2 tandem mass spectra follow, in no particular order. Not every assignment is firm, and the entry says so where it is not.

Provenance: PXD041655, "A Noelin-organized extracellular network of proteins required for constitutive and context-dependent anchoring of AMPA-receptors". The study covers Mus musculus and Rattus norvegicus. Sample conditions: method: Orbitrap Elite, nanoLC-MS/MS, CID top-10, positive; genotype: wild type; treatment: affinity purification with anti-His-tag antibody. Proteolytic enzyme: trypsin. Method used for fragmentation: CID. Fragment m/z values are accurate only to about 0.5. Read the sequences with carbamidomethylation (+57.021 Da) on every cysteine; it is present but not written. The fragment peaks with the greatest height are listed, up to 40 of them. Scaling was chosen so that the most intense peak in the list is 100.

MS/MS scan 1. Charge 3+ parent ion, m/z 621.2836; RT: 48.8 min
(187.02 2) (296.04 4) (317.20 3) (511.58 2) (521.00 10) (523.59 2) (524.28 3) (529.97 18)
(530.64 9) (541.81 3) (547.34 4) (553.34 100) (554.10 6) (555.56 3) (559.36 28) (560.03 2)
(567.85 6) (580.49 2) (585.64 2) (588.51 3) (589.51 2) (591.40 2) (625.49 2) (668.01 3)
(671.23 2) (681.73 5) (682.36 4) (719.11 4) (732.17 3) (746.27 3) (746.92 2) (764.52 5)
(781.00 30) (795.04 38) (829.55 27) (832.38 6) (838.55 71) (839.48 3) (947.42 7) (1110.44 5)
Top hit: GESPELDLSYSHS(fo)DLGK
Probability: 0.65
Lower-ranked matches: GESPELDLS(fo)YSHSDLGK (0.10); GESPELDLSYS(fo)HSDLGK (0.10); another sequence or form (0.15)
Too few site-determining ions to place the modification firmly.
Observed mass: 1860.829 Da
Fragment ions (top candidate): 317.20 = y_3+, 547.34 = y_5+, 567.85 = y_10++, 625.49 = y_11++, 681.73 = y_12++, 746.27 = y_13++, 795.04 = y_14++, 530.64 = y_14+++, 838.55 = y_15++, 187.02 = b_2+, 553.34 = y_15-H2O+++, 764.52 = b_14-H2O++, 829.55 = y_15-H2O++ or b_15++

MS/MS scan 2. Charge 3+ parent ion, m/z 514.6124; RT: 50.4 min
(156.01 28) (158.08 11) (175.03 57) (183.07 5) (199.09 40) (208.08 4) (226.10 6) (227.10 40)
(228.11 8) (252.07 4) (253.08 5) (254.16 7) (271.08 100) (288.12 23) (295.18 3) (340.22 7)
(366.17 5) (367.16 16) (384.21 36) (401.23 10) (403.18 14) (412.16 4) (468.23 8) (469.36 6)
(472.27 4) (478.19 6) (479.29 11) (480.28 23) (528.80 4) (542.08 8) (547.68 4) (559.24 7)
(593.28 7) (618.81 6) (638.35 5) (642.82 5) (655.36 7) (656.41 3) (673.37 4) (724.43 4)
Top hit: KGDQILS(fo)VNGVDLR
Probability: 0.75
Lower-ranked matches: another sequence or form (0.25)
Observed mass: 1540.815 Da
Fragment ions: 175.03 = y_1+, 288.12 = y_2+, 403.18 = y_3+, 559.24 = y_5+, 673.37 = y_6+, 655.36 = b_6+, 412.16 = b_4-NH3+, 638.35 = b_6-NH3+, 158.08 = a_2+, 401.23 = a_4+, 656.41 = b_6+ 13C